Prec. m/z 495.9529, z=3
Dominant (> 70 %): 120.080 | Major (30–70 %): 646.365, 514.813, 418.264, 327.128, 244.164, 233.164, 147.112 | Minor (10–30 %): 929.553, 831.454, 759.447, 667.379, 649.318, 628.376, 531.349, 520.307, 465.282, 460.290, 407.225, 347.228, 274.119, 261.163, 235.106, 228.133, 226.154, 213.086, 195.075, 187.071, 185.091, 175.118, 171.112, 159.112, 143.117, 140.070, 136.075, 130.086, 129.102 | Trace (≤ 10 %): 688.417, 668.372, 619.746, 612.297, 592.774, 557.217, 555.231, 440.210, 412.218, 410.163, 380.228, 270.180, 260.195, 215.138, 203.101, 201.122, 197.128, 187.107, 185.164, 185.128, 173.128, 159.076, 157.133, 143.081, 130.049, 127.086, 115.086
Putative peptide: ETGGLVGLIWK(+57.02)QK [moderate, 75%]
Ions assigned:
y1-H2O 129.102
y1-NH3 130.086
y1 147.112
a2 203.101
b2-H2O 213.086
internal-GGL 228.133
internal-GLV 270.180
b4-H2O 327.128
y5++ 380.228
b5-H2O 440.210
y3 460.290
y7++ 465.282
y8++ 514.813
y11++ 628.376
y4 646.365
y5 759.447
y7 929.553

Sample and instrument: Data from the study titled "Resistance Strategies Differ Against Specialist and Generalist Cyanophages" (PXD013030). Conditions of this sample: organism: Synechococcus; treatment: cyanophage infection. Proteins were subjected to digestion with trypsin. Fragmentation was carried out by HCD, with Q Exactive as the instrument.